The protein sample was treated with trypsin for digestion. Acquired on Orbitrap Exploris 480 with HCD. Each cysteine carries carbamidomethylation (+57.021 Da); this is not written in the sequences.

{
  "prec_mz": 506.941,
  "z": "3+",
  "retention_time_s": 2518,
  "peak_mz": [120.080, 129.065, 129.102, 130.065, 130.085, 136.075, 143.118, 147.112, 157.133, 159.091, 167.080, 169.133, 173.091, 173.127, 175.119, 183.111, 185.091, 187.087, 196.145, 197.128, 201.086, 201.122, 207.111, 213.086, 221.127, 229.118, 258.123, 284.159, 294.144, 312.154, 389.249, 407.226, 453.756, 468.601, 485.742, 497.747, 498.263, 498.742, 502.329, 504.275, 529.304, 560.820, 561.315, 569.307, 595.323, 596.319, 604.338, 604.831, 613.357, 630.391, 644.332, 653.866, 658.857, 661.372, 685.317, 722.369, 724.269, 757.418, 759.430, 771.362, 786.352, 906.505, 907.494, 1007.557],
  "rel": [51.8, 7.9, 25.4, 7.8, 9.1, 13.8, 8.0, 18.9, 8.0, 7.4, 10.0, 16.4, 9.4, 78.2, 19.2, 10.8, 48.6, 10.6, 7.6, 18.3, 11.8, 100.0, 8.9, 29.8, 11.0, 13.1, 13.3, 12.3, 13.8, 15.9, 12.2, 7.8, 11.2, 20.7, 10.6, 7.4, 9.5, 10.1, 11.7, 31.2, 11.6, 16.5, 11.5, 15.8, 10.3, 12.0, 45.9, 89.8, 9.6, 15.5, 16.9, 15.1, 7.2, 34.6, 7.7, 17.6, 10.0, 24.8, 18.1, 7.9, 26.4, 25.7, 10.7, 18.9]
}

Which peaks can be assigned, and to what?
147.112 y1, 389.249 y3, 502.329 y4, 630.391 y5, 759.430 y6, 906.505 y7, 453.756 y7++, 1007.557 y8, 504.275 y8++, 560.820 y9++, 604.338 y10++, 653.866 y11++, 468.601 y12+++, 213.086 b2, 312.154 b3, 129.102 y1-H2O, 130.085 y1-NH3, 613.357 y5-NH3, 595.323 y10-H2O++, 294.144 b3-H2O, 185.091 a2, 284.159 a3, 120.080 F immonium

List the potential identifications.
DPVSLTFEQLNKK - secure